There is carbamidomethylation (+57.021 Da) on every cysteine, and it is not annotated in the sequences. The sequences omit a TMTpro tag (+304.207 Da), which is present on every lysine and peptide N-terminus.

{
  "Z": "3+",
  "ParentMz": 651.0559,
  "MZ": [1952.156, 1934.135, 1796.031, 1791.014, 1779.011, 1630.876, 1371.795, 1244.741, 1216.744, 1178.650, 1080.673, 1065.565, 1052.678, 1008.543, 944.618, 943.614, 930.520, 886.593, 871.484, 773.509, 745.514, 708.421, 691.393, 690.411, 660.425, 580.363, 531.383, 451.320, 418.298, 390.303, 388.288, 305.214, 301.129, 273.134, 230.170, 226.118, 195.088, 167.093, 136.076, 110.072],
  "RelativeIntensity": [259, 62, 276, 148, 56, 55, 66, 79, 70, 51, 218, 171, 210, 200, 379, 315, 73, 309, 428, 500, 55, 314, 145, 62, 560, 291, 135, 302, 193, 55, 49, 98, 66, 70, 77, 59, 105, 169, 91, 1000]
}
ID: LLELLGHYQEK
Certainty: 99%
Also possible: n/a
Mods: only the fixed ones
Elemental formula: C78[13C]14H149N17[15N]4O24
Calculated mass: 1950.1435 Da
Intensity explained: 79%
Backbone bonds with an ion: 10 of 10
Stretches of unproven order: none
Peak annotations: y1 (451.320) | y2 (580.363) | y3 (708.421) | y4 (871.484) | y5 (1008.543) | y6 (1065.565) | y7 (1178.650) | b1 (418.298) | b2 (531.383) | b3 (660.425) | b4 (773.509) | b5 (886.593) | b6 (943.614) | b7 (1080.673) | b9 (1371.795) | y3-H2O (690.411) | y3-NH3 (691.393) | a1 (390.303) | a4 (745.514) | a7 (1052.678) | GH-CO internal (167.093) | GH internal (195.088) | HY-CO internal (273.134) | HY internal (301.129) | Imm-H (110.072) | Imm-Y (136.076) | whole tag (305.214)

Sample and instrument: The biological source of the sample is Python bivittatus. The sample: material: heart ventricle tissue; mixed: pooled feeding timepoints (TMT multiplex). Enzyme: trypsin. Analysis was carried out on Q Exactive HF-X. Processing: isotope clusters collapsed and converted to charge 1; other peaks left as measured.